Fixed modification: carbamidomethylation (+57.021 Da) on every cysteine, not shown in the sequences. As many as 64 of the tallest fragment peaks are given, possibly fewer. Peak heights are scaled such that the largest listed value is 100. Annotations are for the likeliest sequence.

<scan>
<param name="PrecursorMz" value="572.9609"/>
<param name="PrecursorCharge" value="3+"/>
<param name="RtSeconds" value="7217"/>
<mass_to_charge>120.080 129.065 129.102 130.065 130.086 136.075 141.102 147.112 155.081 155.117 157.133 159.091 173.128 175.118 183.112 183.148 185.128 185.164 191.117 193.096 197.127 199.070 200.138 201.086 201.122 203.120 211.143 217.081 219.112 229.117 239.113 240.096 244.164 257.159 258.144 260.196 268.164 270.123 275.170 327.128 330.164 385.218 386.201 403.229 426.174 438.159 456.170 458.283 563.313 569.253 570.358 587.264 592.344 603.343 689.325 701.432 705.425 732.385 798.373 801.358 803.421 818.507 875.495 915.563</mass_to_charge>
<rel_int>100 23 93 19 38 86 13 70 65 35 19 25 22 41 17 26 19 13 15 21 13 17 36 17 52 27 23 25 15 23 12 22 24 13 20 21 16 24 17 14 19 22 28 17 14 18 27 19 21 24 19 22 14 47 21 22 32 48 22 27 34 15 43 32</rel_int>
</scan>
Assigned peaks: y1+ = 147.112, y2+ = 275.170, y3+ = 403.229, y5+ = 603.343, y6+ = 732.385, y7+ = 803.421, b5+ = 587.264, b7+ = 801.358, y1-H2O+ = 129.102, y1-NH3+ = 130.086, y2-H2O+ = 257.159, y2-NH3+ = 258.144, y3-H2O+ = 385.218, y3-NH3+ = 386.201, b2-H2O+ = 240.096, b3-H2O+ = 327.128, b4-H2O+ = 456.170, b5-H2O+ = 569.253, internal SEL = 330.164
Putative peptide: EQSELVDLAESIQQK (99%)
Chemical formula: C72H121N19O29; Share of listed intensity explained: 33%; Bond coverage: 8 of 14; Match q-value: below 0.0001; Source protein: Conserved oligomeric Golgi complex subunit 3 (COG3, A0A671TR37); Order not shown by the fragments: E1-L5, V6-D7, S11-I12

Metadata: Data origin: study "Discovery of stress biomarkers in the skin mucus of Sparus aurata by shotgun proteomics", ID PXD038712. Derived from Sparus aurata. The sample: material: skin mucus; treatment: hypoxia. Digest: trypsin. Tandem mass spectra were obtained on Q Exactive.